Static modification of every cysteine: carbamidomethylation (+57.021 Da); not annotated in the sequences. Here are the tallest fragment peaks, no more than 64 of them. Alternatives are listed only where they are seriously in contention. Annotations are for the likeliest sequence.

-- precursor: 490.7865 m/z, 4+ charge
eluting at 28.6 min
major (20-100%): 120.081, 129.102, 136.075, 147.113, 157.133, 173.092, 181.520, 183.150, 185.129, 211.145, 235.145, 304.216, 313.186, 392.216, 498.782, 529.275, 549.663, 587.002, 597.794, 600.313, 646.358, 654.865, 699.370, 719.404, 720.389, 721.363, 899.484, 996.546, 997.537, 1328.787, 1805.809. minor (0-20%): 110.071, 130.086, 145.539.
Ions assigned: 147.11 [y1], 392.22 [y4], 529.28 [y5], 600.31 [y6], 699.37 [y7], 899.48 [y9], 996.55 [y10], 498.78 [y10²⁺], 654.87 [y13²⁺], 549.66 [y16³⁺], 185.13 [b2], 129.10 [y1-H2O], 130.09 [y1-NH3], 646.36 [y13-NH3²⁺], 157.13 [a2], 183.15 [internal PL-CO], 211.15 [internal PL], 313.19 [internal KPS], 110.07 [imm. H]
First choice: LAEPLKPSKPSLVAHSASK - 99%
Mods: none
Elemental formula: C88H150N24O26
Calculated monoisotopic mass: 1959.1153 Da
Bonds covered: 10 of 18
From protein: Cyclin 4, putative (TGME49_264690, S8GH68)
Protein positions: 263-281
Protein's organism: Toxoplasma gondii

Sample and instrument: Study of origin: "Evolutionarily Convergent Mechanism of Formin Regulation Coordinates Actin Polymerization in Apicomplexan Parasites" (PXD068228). Sample origin: Toxoplasma gondii ME49. The digestion used trypsin. These spectra were measured on Orbitrap Eclipse.